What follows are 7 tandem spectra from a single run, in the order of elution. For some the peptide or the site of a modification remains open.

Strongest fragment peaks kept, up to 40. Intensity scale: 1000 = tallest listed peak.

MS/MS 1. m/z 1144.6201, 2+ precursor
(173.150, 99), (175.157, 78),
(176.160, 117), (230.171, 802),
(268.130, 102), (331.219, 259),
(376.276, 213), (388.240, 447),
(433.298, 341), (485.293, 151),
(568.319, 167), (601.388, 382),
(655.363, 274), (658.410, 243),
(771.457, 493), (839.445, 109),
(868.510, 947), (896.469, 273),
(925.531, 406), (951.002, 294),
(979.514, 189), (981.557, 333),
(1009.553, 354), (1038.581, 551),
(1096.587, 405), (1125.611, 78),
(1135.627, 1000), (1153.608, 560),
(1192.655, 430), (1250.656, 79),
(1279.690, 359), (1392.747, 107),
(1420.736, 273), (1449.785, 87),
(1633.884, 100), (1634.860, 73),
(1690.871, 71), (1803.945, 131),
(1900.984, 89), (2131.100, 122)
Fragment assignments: y1 +K[TMT6plex] (376.276), y2 +G (433.298), y4 +PA (601.388), y5 +G (658.410), y6 +P[Oxidation] (771.457), y7 +P (868.510), y8 +G (925.531), y9 +P[Oxidation] (1038.581), y10 +P (1135.627), y10(2+) (568.319), y11 +G (1192.655), y12 +S (1279.690), y14 +GI (1449.785), y16 +PS (1633.884), y18 +P[Oxidation]G (1803.945), y19 +P (1900.984), y19(2+) (951.002), y20(2+) +G (979.514), b1 +[TMT6plex]-T (331.219), b2 +G (388.240), b3 +P (485.293), b5 +P[Oxidation]G (655.363), b7 +PS (839.445), b8 +G (896.469), b9 +I (1009.553), b10 +S (1096.587), b11 +G (1153.608), b12 +P (1250.656), b14 +P[Oxidation]G (1420.736), a9 (981.557), a11 (1125.611), internal GPP[Oxidation] (268.130), whole tag (230.171)
Leading candidate: [TMT6plex]-TGPP[Oxidation]GPSGISGPP[Oxidation]GPP[Oxidation]GPAGK[TMT6plex] (0.75)
Measured neutral mass: 2287.226 Da

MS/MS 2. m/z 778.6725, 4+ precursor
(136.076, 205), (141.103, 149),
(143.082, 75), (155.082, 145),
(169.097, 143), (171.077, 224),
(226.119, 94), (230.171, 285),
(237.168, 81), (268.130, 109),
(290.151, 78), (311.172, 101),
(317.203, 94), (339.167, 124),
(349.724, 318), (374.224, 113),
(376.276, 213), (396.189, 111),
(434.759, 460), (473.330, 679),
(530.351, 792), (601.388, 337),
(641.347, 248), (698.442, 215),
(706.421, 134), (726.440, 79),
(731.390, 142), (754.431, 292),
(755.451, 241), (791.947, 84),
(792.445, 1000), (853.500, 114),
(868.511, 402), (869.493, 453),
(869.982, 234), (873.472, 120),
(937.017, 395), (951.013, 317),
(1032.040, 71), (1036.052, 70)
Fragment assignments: y1 +K[TMT6plex] (376.276), y2 +P (473.330), y2(2+) (237.168), y3 +G (530.351), y4 +A (601.388), y5 +P (698.442), y5(2+) (349.724), y7 +P[Oxidation]G (868.511), y7(2+) (434.759), internal PA-CO (141.103), internal GP[Oxidation]-CO (143.082), internal GP (155.082), internal PA (169.097), internal GP[Oxidation] (171.077), internal GPA (226.119), internal P[Oxidation]GP (268.130), internal P[Oxidation]GPA (339.167), internal P[Oxidation]GPAG (396.189), imm. Y (136.076), whole tag (230.171)
Leading candidate: [TMT6plex]-RGNSGP[Oxidation]P[Oxidation]GIVGQK[TMT6plex]GDP[Oxidation]GYP[Oxidation]GPAGPK[TMT6plex] (0.30)
Measured neutral mass: 3110.661 Da

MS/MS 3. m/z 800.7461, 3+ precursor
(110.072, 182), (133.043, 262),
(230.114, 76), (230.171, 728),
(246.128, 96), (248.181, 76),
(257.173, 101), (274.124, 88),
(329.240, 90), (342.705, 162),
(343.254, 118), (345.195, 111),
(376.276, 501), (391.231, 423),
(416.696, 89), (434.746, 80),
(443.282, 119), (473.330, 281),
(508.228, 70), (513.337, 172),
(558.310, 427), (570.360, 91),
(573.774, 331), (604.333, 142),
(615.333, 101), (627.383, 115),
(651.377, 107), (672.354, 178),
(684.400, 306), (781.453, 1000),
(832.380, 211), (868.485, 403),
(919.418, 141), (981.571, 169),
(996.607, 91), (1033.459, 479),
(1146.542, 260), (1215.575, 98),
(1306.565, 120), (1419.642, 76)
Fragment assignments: y1 +K[TMT6plex] (376.276), y2 +H (513.337), y2(2+) (257.173), y3 +G (570.360), y4 +G (627.383), y5 +G (684.400), y5(2+) (342.705), y6 +P (781.453), y6(2+) (391.231), y7 +S (868.485), y7(2+) (434.746), y8 +L (981.571), b1 +[TMT6plex]-V (329.240), b2 +N (443.282), b3 +N[Deamidated] (558.310), b4 +G (615.333), b5 +G (672.354), b6 +C[Carbamidomethyl] (832.380), b7 +S (919.418), b8 +N (1033.459), b9 +L (1146.542), b10 +C[Carbamidomethyl] (1306.565), internal LC[Carbamidomethyl]-CO (246.128), internal LC[Carbamidomethyl] (274.124), imm. H (110.072), imm. C(cam) (133.043), whole tag (230.171)
Leading candidate: [TMT6plex]-VNN[Deamidated]GGC[Carbamidomethyl]SNLC[Carbamidomethyl]LLSPGGGHK[TMT6plex] (0.99)
Monoisotopic mass: 2399.2091 Da
Precursor mass error: +3.0 ppm
Bonds covered: 18 of 18
Organism: Homo sapiens
Measured neutral mass: 2399.216 Da

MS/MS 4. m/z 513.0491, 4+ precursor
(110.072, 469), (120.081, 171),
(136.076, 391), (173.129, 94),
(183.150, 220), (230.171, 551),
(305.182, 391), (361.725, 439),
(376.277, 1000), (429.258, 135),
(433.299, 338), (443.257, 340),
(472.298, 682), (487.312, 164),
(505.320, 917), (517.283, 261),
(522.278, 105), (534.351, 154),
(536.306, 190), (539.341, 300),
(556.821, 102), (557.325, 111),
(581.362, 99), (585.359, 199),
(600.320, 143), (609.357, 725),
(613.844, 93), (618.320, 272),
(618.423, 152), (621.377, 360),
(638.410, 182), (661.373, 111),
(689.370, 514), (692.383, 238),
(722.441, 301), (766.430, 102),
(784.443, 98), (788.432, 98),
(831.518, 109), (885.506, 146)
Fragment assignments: y1 +K[TMT6plex] (376.277), y2 +G (433.299), y3 +T (534.351), y4 +S (621.377), y6 +PL (831.518), b3 +[TMT6plex]-TAD (517.283), b5 +TA (689.370), b6 +V (788.432), b4-H2O (600.320), a5 (661.373), whole tag (230.171)
Leading candidate: [TMT6plex]-TADTAVTGLASPLSTGK[TMT6plex] as its M+1 isotope (0.99)
Monoisotopic mass: 2047.1567 Da
Bonds covered: 8 of 16
Organism: Homo sapiens
Measured neutral mass: 2048.167 Da (M+1 peak)

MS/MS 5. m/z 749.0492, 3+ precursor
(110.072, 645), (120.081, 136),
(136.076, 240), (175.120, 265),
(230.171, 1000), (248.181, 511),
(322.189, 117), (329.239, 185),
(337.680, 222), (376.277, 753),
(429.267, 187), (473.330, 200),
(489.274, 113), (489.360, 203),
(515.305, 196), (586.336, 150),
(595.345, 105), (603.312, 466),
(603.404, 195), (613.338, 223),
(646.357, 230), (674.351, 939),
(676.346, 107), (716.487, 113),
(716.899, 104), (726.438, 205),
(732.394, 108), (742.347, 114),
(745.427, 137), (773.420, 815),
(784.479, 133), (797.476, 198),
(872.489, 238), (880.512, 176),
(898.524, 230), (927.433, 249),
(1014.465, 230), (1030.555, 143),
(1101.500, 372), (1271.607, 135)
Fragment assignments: y1 +R (175.120), y2 +F (322.189), y5 +EYQ (742.347), y7 +GQ (927.433), y8 +S (1014.465), y9 +S (1101.500), y11 +GL (1271.607), b1 +[TMT6plex]-V (329.239), b2 +C[Carbamidomethyl] (489.274), b3 +N (603.312), b4 +A (674.351), b5 +V (773.420), b6 +V (872.489), b8 +TG (1030.555), a4 (646.357), a5 (745.427), imm. F (120.081), imm. Y (136.076), whole tag (230.171)
Leading candidate: [TMT6plex]-VC[Carbamidomethyl]NAVVTGLSSGQEYQFR as its M+1 isotope (0.99)
Monoisotopic mass: 2243.1208 Da
Bonds covered: 14 of 17
Organism: Homo sapiens
Measured neutral mass: 2244.126 Da (M+1 peak)

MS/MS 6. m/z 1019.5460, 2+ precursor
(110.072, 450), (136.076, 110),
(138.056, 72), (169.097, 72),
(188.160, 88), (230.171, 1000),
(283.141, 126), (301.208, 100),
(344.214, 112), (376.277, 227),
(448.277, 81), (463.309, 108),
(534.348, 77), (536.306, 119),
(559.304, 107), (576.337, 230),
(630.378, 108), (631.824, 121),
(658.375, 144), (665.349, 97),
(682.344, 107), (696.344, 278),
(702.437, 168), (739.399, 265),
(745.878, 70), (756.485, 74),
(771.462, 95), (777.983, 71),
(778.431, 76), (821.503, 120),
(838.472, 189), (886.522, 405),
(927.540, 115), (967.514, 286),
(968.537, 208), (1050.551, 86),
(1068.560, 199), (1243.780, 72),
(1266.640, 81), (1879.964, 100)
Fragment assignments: y1 +K[TMT6plex] (376.277), y2 +C[Carbamidomethyl] (536.306), y3 +E (665.349), y4 +L (778.431), y9 (1266.640), b1 +[TMT6plex]-N (344.214), b4 +TGG (559.304), b5 +V (658.375), b6 +L (771.462), b9-H2O (968.537), a5 (630.378), whole tag (230.171)
Leading candidate: [TMT6plex]-NTGGVLGASC[Carbamidomethyl]ILEC[Carbamidomethyl]K[TMT6plex] as its M+1 isotope (0.99)
Monoisotopic mass: 2036.0800 Da
Bonds covered: 8 of 14
Organism: Homo sapiens
Measured neutral mass: 2037.077 Da (M+1 peak)

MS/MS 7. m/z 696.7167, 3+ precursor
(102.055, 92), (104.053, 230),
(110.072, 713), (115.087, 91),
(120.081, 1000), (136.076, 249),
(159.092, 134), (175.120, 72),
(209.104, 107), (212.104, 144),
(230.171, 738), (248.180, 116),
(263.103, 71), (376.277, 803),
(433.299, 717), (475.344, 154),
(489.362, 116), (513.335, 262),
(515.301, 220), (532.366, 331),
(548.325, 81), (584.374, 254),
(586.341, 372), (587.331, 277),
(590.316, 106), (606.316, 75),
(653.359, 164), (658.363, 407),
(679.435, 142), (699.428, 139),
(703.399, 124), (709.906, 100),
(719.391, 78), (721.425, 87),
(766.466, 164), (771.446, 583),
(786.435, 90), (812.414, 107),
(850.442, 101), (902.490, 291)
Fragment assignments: y1 +K[TMT6plex] (376.277), y2 +G (433.299), y3 +V (532.366), y4 +F (679.435), y5 +S (766.466), b3 +[TMT6plex]-DLE (587.331), b4 +A (658.363), b5 +L (771.446), b6 +M (902.490), internal FD (263.103), imm. E (102.055), imm. M (104.053), imm. F (120.081), whole tag (230.171)
Leading candidate: [TMT6plex]-DLEALMFDRSFVGK[TMT6plex] as its M+2 isotope (0.90)
Monoisotopic mass: 2085.1334 Da
Bonds covered: 9 of 13
Organism: Homo sapiens
Measured neutral mass: 2087.128 Da (M+2 peak)

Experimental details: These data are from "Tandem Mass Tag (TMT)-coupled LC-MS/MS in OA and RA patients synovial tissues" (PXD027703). Source species: Homo sapiens. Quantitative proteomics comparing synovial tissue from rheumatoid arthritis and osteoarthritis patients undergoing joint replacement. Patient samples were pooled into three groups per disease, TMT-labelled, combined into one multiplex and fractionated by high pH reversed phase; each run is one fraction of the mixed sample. Experimental condition: run type: fraction series; material: synovial tissue; mixed groups: rheumatoid arthritis pools and osteoarthritis pools; extract: high pH reversed-phase peptide fraction. Protein cleavage by trypsin. Spectra were recorded on Q Exactive using HCD fragmentation.